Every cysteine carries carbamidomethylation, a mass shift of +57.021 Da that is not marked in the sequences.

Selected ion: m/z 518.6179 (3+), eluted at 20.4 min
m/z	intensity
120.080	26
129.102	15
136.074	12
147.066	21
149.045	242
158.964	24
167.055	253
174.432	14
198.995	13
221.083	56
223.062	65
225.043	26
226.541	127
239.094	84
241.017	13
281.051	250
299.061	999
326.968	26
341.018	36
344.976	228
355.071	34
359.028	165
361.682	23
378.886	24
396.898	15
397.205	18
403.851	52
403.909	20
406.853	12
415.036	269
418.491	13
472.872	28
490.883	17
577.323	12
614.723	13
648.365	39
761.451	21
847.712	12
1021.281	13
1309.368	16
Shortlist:
1. AGNKDVHAIATTSLR [90%]
Formula: C65H112N22O22; Mass error: -0.2 ppm; Share of listed intensity explained: 3%; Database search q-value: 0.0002; Source protein: D-xylose 1-dehydrogenase (NADP(+), D-xylono-1,5-lactone-forming) (FOMPIDRAFT_153473, S8G5G5); Location: 250-264; Neutral mass: 1552.832 Da
Labelled peaks:
120.080	26	?
129.102	15	?
136.074	12	?
147.066	21	?
149.045	242	?
158.964	24	?
167.055	253	?
174.432	14	?
198.995	13	?
221.083	56	?
223.062	65	?
225.043	26	?
226.541	127	?
239.094	84	?
241.017	13	?
281.051	250	?
299.061	999	?
326.968	26	?
341.018	36	?
344.976	228	?
355.071	34	?
359.028	165	?
361.682	23	b_7(2+)
378.886	24	?
396.898	15	?
397.205	18	b_8(2+)
403.851	52	?
403.909	20	?
406.853	12	?
415.036	269	?
418.491	13	?
472.872	28	?
490.883	17	?
577.323	12	y_5
614.723	13	?
648.365	39	y_6
761.451	21	y_7
847.712	12	?
1021.281	13	?
1309.368	16	?

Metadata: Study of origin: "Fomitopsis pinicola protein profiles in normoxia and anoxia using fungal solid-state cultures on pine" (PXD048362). The sample derives from Fomitopsis pinicola. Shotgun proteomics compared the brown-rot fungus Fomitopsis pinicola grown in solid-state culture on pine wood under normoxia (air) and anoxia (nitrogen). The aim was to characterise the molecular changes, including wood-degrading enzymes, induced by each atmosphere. Proteins run briefly into SDS-PAGE, excised as a single band, trypsin digested; peptides analysed by LC-MS/MS on an Orbitrap (Q-Exactive HF / Exploris 480). Digest: trypsin. Analysis was carried out on Orbitrap Exploris 480.